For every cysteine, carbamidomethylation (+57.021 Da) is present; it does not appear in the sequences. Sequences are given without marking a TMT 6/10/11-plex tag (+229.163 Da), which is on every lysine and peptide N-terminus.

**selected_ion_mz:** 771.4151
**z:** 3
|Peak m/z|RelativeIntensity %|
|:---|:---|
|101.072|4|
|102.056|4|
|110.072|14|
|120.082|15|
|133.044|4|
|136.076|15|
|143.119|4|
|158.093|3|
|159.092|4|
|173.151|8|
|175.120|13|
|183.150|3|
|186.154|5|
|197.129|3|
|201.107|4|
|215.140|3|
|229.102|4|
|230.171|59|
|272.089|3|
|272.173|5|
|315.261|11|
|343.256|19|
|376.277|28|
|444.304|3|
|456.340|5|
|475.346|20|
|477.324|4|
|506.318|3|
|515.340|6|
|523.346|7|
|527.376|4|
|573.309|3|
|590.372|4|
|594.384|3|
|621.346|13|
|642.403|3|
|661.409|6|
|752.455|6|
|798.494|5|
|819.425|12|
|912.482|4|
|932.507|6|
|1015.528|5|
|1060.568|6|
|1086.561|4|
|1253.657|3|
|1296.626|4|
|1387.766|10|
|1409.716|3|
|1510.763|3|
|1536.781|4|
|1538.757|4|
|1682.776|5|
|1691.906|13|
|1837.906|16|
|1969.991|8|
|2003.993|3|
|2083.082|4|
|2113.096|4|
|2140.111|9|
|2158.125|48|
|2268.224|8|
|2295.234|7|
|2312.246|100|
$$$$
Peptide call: unknown
Measured neutral mass: 2311.223 Da

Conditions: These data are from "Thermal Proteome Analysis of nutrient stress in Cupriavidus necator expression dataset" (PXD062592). Source species: Cupriavidus necator H16. The sample: strain: H16; material: cells. Digest: trypsin. Source instrument: Q Exactive. Multiply charged fragments may be listed at their singly charged m/z, since the data were charge-deconvoluted.